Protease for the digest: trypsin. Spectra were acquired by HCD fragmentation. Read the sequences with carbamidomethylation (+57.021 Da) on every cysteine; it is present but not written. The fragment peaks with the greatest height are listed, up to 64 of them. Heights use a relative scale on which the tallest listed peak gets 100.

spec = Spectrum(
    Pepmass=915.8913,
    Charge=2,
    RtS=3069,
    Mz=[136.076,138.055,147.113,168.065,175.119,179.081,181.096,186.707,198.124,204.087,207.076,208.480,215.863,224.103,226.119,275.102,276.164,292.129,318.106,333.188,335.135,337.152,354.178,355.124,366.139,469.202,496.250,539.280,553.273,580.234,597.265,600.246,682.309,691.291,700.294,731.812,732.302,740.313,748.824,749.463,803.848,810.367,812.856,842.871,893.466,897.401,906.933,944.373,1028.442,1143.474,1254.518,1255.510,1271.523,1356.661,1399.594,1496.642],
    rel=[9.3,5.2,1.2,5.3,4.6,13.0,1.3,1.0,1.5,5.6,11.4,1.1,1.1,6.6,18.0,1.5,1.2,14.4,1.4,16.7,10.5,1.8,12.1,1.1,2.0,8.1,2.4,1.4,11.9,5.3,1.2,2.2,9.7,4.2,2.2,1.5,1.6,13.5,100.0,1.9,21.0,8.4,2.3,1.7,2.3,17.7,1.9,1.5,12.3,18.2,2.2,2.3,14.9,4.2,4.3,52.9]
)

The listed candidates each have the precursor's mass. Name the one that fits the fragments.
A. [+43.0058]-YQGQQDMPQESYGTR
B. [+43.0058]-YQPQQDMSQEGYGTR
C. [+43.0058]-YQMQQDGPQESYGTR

(B)
b and y ions matched: 9 for A, 18 for B and 9 for C.

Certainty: high
Peaks accounted for: Imm-Y at 136.076, y1 at 175.119, a1 at 179.081, QP-CO internal at 198.124, b1 at 207.076, QP internal at 226.119, y2 at 276.164, b2-NH3 at 318.106, y3 at 333.188, b2 at 335.135, QPQ internal at 354.178, PQQD internal at 469.202, y4 at 496.250, y5 at 553.273, PQQDM internal at 600.246, y6 at 682.309, y12-H2O++ at 691.291, y12++ at 700.294, y13-NH3++ at 740.313, y13++ at 748.824, y14-H2O++ at 803.848, y7 at 810.367, y14++ at 812.856, y8 at 897.401, y9 at 1028.442, y10 at 1143.474, y11-NH3 at 1254.518, y11 at 1271.523, y12 at 1399.594, y13 at 1496.642